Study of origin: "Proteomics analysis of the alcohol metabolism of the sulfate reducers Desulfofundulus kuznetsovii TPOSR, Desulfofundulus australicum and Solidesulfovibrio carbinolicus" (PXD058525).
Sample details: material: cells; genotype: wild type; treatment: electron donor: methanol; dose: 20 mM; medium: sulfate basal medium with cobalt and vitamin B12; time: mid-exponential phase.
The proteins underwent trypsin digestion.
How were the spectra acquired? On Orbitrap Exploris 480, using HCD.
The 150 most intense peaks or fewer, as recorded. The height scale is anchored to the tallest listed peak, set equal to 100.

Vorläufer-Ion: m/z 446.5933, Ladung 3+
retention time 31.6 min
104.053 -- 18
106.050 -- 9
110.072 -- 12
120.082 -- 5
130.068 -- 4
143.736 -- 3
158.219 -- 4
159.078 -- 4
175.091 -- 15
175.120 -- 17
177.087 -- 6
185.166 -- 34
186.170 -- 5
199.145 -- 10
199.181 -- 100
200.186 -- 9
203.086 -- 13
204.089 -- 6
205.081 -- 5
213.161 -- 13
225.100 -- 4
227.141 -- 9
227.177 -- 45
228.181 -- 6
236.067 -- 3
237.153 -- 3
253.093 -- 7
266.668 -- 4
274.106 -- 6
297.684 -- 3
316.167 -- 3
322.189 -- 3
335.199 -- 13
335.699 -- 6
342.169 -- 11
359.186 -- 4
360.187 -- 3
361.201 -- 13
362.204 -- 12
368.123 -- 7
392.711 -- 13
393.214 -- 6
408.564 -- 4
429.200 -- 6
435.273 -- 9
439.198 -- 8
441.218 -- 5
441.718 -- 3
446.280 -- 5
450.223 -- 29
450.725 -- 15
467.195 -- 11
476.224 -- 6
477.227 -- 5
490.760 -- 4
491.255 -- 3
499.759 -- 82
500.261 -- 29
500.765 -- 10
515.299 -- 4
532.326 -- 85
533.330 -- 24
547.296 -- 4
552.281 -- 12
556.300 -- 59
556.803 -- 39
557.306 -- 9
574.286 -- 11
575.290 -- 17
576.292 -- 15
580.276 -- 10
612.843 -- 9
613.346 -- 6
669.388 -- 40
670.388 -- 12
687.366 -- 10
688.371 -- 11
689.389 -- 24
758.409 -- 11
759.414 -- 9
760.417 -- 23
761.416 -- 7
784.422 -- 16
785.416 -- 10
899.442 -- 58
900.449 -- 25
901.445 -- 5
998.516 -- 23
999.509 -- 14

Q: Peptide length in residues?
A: A total of 11 residues.

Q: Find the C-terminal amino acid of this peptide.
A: Arginine, i.e. R.

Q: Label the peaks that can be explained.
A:
- imm. H, 110.072
- imm. F, 120.082
- y_1+, 175.120
- int IV-CO, 185.166
- int IV-CO 13C, 186.170
- a_2+, 199.181
- a_2+ 13C, 200.186
- int IV, 213.161
- int DH-CO, 225.100
- b_2+, 227.177
- b_2+ 13C, 228.181
- int DH, 253.093
- y_4++, 266.668
- y_2+, 322.189
- y_5++, 335.199
- y_5++ 13C, 335.699
- int DDH, 368.123
- y_6++, 392.711
- y_6++ 13C, 393.214
- y_3+, 435.273
- y_7-H2O++, 441.218
- y_7-H2O++ 13C, 441.718
- y_7++, 450.223
- y_7++ 13C, 450.725
- int VDDH, 467.195
- y_8-H2O++, 490.760
- y_8++, 499.759
- y_8++ 13C, 500.261
- y_8++ 13C2, 500.765
- y_4-NH3+, 515.299
- y_4+, 532.326
- y_4+ 13C, 533.330
- y_9-H2O++, 547.296
- y_9++, 556.300
- y_9++ 13C, 556.803
- y_9++ 13C2, 557.306
- y_10++, 612.843
- y_10++ 13C, 613.346
- b_6+, 669.388
- b_6+ 13C, 670.388
- y_6+, 784.422
- y_7+, 899.442
- y_7+ 13C, 900.449
- y_7+ 13C2, 901.445
- y_8+, 998.516

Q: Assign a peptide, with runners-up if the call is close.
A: LLIVDDHPLFR
Probability correct: 99%
Also possible: none in contention

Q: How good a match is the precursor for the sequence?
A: Error in ppm: +5.8 (calculated m/z 446.5907).